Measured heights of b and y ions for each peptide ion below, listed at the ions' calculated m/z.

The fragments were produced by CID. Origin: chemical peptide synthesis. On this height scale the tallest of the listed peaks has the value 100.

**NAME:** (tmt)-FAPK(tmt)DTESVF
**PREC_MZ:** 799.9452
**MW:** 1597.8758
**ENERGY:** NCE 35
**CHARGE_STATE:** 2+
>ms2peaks
377.239 : 13.0 [b1]
448.276 : 15.0 [b2]
509.310 : 100.0 [b5++]
545.328 : 3.0 [b3]
559.834 : 6.0 [b6++]
576.311 : 1.0 [y8++]
611.829 : 3.0 [y9++]
624.355 : 46.0 [b7++]
667.871 : 48.0 [b8++]
697.304 : 2.0 [y6]
717.406 : 83.0 [b9++]
902.586 : 1.0 [b4]
1017.613 : 4.0 [b5]
1054.562 : 3.0 [y7]
1151.615 : 24.0 [y8]
1222.652 : 13.0 [y9]
1247.704 : 1.0 [b7]

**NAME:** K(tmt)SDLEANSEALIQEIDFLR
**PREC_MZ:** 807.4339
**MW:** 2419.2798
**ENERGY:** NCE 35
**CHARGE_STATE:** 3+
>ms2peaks
288.203 : 7.0 [y2]
401.729 : 1.0 [b5++]
435.271 : 20.0 [y3]
437.248 : 2.0 [b6++]
445.297 : 1.0 [b2]
460.745 : 2.0 [y7++]
494.269 : 2.0 [b7++]
517.287 : 2.0 [y8++]
537.785 : 4.0 [b8++]
550.298 : 56.0 [y4]
560.324 : 3.0 [b3]
573.830 : 2.0 [y9++]
602.306 : 7.0 [b9++]
609.348 : 2.0 [y10++]
637.825 : 13.0 [b10++]
663.382 : 17.0 [y5]
673.408 : 6.0 [b4]
673.869 : 7.0 [y11++]
694.367 : 57.0 [b11++]
717.385 : 5.0 [y12++]
750.909 : 36.0 [b12++]
774.407 : 12.0 [y13++]
792.425 : 44.0 [y6]
802.451 : 2.0 [b5]
814.938 : 3.0 [b13++]
873.488 : 4.0 [b6]
874.447 : 2.0 [y15++]
879.460 : 41.0 [b14++]
920.484 : 36.0 [y7]
930.989 : 2.0 [y16++]
936.002 : 76.0 [b15++]
987.531 : 6.0 [b7]
988.502 : 2.0 [y17++]
993.515 : 51.0 [b16++]
1032.018 : 3.0 [y18++]
1033.568 : 23.0 [y8]
1067.049 : 42.0 [b17++]
1074.563 : 2.0 [b8]
1123.591 : 100.0 [b18++]
1146.652 : 8.0 [y9]
1203.605 : 2.0 [b9]
1217.689 : 6.0 [y10]
1274.643 : 2.0 [b10]
1346.731 : 2.0 [y11]
1387.727 : 1.0 [b11]
1433.763 : 1.0 [y12]
1500.811 : 1.0 [b12]

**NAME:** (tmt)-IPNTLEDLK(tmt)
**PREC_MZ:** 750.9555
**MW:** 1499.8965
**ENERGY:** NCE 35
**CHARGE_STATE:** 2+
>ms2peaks
343.254 : 35.0 [b1]
376.276 : 6.0 [y1]
489.360 : 45.0 [y2]
554.350 : 1.0 [b3]
579.832 : 9.0 [y8++]
604.387 : 9.0 [y3]
655.398 : 2.0 [b4]
733.429 : 7.0 [y4]
768.482 : 2.0 [b5]
846.513 : 3.0 [y5]
897.524 : 5.0 [b6]
947.561 : 3.0 [y6]
1012.551 : 33.0 [b7]
1061.604 : 2.0 [y7]
1125.635 : 5.0 [b8]
1158.657 : 100.0 [y8]

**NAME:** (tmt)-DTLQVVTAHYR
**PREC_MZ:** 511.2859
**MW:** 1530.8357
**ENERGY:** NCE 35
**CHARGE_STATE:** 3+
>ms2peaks
175.119 : 10.0 [y1]
238.124 : 7.0 [y3++]
273.643 : 5.0 [y4++]
324.167 : 18.0 [y5++]
338.182 : 11.0 [y2]
345.197 : 4.0 [b1]
373.701 : 21.0 [y6++]
423.235 : 17.0 [y7++]
446.245 : 19.0 [b2]
475.241 : 32.0 [y3]
487.264 : 13.0 [y8++]
543.806 : 1.0 [y9++]
546.278 : 30.0 [y4]
559.329 : 37.0 [b3]
594.330 : 4.0 [y10++]
597.838 : 10.0 [b9++]
647.326 : 100.0 [y5]
679.369 : 22.0 [b10++]
687.387 : 91.0 [b4]
746.394 : 39.0 [y6]
786.456 : 52.0 [b5]
845.463 : 17.0 [y7]
885.524 : 9.0 [b6]
986.572 : 1.0 [b7]
1057.609 : 2.0 [b8]

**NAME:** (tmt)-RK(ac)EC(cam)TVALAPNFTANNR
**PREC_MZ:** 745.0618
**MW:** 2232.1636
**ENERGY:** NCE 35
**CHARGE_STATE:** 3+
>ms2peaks
343.213 : 2.0 [b3++]
386.271 : 1.0 [b1]
403.205 : 4.0 [y3]
467.230 : 14.0 [y8++]
473.753 : 6.0 [b5++]
474.242 : 7.0 [y4]
502.749 : 5.0 [y9++]
523.287 : 15.0 [b6++]
556.377 : 3.0 [b2]
558.805 : 49.0 [b7++]
575.290 : 9.0 [y5]
594.810 : 1.0 [y11++]
615.347 : 66.0 [b8++]
644.344 : 2.0 [y12++]
650.866 : 100.0 [b9++]
685.419 : 2.0 [b3]
694.868 : 3.0 [y13++]
699.392 : 5.0 [b10++]
722.358 : 8.0 [y6]
756.414 : 2.0 [b11++]
829.948 : 2.0 [b12++]
836.401 : 7.0 [y7]
845.450 : 2.0 [b4]
880.472 : 3.0 [b13++]
933.454 : 71.0 [y8]
946.498 : 2.0 [b5]
1004.491 : 18.0 [y9]
1030.033 : 5.0 [b16++]
1045.566 : 2.0 [b6]
1116.603 : 3.0 [b7]
1117.575 : 8.0 [y10]
1188.612 : 4.0 [y11]
1229.687 : 4.0 [b8]
1300.724 : 12.0 [b9]

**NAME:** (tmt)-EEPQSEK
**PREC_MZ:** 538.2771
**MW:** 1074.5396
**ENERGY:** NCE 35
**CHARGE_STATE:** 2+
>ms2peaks
246.127 : 2.0 [y4++]
276.155 : 8.0 [y2]
294.653 : 3.0 [y5++]
359.213 : 13.0 [b1]
363.187 : 26.0 [y3]
488.255 : 100.0 [b2]
491.246 : 6.0 [y4]
585.308 : 8.0 [b3]
588.299 : 44.0 [y5]
713.367 : 61.0 [b4]
717.341 : 5.0 [y6]
800.399 : 35.0 [b5]
929.441 : 63.0 [b6]

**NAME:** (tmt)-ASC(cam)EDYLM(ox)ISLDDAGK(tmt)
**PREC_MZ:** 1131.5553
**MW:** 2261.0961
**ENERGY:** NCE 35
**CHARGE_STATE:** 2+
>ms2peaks
433.297 : 9.1 [y2]
504.334 : 72.7 [y3]
619.361 : 54.5 [y4]
677.313 : 9.1 [b4]
734.388 : 18.2 [y5]
792.340 : 100.0 [b5]
793.403 : 18.2 [y12++]
847.472 : 18.2 [y6]
934.504 : 54.5 [y7]
955.403 : 27.3 [b6]
1047.588 : 27.3 [y8]
1068.487 : 36.4 [b7]
1194.624 : 9.1 [y9]
1215.522 : 18.2 [b8]
1307.708 : 9.1 [y10]
1328.606 : 18.2 [b9]
1470.771 : 36.4 [y11]
1643.749 : 18.2 [b12]
1758.776 : 18.2 [b13]

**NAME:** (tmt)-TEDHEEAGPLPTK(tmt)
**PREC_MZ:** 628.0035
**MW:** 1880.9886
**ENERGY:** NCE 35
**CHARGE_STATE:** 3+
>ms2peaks
239.165 : 1.0 [y2++]
331.218 : 1.0 [b1]
344.234 : 1.0 [y4++]
356.677 : 4.0 [b4++]
376.276 : 15.0 [y1]
392.760 : 9.0 [y5++]
421.271 : 14.0 [y6++]
456.789 : 3.0 [y7++]
460.260 : 4.0 [b2]
477.323 : 9.0 [y2]
485.719 : 31.0 [b6++]
521.311 : 32.0 [y8++]
549.749 : 40.0 [b8++]
574.376 : 100.0 [y3]
575.287 : 30.0 [b3]
585.832 : 5.0 [y9++]
598.275 : 37.0 [b9++]
654.361 : 3.0 [y10++]
654.817 : 45.0 [b10++]
687.460 : 4.0 [y4]
703.344 : 3.0 [b11++]
711.875 : 4.0 [y11++]
712.346 : 8.0 [b4]
753.867 : 9.0 [b12++]
776.396 : 4.0 [y12++]
784.513 : 36.0 [y5]
841.534 : 18.0 [y6]
912.572 : 7.0 [y7]
970.432 : 3.0 [b6]
1041.614 : 6.0 [y8]
1098.490 : 15.0 [b8]

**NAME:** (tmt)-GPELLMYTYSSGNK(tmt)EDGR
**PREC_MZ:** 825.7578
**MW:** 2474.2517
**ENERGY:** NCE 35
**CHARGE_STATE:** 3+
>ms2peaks
232.140 : 5.1 [y2]
287.192 : 3.4 [b1]
347.167 : 3.4 [y3]
474.259 : 1.7 [y6++]
476.210 : 1.7 [y4]
502.770 : 1.7 [y7++]
513.287 : 11.9 [b3]
546.286 : 3.4 [y8++]
589.802 : 3.4 [y9++]
626.371 : 15.3 [b4]
721.857 : 6.8 [y11++]
739.455 : 28.8 [b5]
868.909 : 1.7 [y13++]
870.496 : 22.0 [b6]
925.451 : 8.5 [y14++]
947.511 : 5.1 [y6]
981.993 : 8.5 [y15++]
1000.532 : 5.1 [b14++]
1004.532 : 5.1 [y7]
1033.559 : 10.2 [b7]
1046.515 : 1.7 [y16++]
1065.053 : 10.2 [b15++]
1091.564 : 6.8 [y8]
1095.041 : 8.5 [y17++]
1122.567 : 100.0 [b16++]
1134.607 : 6.8 [b8]
1151.077 : 20.3 [b17++]
1178.596 : 8.5 [y9]
1341.660 : 5.1 [y10]
1384.702 : 3.4 [b10]
1442.707 : 5.1 [y11]
1605.771 : 3.4 [y12]

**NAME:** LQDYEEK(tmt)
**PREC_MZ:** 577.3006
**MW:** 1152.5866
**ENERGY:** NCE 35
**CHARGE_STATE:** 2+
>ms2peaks
242.150 : 25.0 [b2]
357.177 : 16.0 [b3]
376.276 : 60.0 [y1]
399.216 : 14.0 [y4++]
456.729 : 6.0 [y5++]
505.318 : 47.0 [y2]
520.240 : 30.0 [b4]
634.361 : 39.0 [y3]
649.283 : 20.0 [b5]
778.325 : 13.0 [b6]
797.424 : 26.0 [y4]
912.451 : 100.0 [y5]
1040.510 : 1.0 [y6]